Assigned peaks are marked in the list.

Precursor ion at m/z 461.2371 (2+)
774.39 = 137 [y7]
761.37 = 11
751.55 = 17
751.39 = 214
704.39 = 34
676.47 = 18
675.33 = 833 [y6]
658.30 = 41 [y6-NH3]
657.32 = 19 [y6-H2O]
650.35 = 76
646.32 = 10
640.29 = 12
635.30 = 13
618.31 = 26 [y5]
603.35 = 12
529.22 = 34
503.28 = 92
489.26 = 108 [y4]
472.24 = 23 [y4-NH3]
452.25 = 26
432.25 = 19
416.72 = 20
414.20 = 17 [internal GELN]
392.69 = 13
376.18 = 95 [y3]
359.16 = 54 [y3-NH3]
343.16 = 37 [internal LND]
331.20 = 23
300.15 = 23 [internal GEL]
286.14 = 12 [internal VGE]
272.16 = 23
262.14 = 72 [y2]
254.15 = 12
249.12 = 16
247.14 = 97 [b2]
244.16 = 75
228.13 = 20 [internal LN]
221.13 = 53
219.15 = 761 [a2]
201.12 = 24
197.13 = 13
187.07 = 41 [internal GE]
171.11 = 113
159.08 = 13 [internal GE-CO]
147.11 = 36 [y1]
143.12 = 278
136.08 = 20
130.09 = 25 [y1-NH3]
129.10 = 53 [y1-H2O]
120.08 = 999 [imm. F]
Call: FVGELNDK (0.99)
Modified residues: none; Formula: C41H64N10O14; Precursor error: -0.8 ppm; Explained intensity: 74%; Bonds covered: 7 of 7; Source protein: Puromycin-sensitive aminopeptidase (pam-1, Q4TT88); Taxon: Caenorhabditis elegans; Measured neutral mass: 920.460 Da

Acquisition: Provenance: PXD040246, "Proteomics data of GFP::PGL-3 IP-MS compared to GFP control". Sampled organism(s): Caenorhabditis elegans. Sample details: material: embryos; treatment: heat stress (26 °C); extract: GFP-Trap immunoprecipitation. The peptides come from proteins digested with trypsin. Acquisition details: instrument Orbitrap Exploris 480, fragmentation HCD.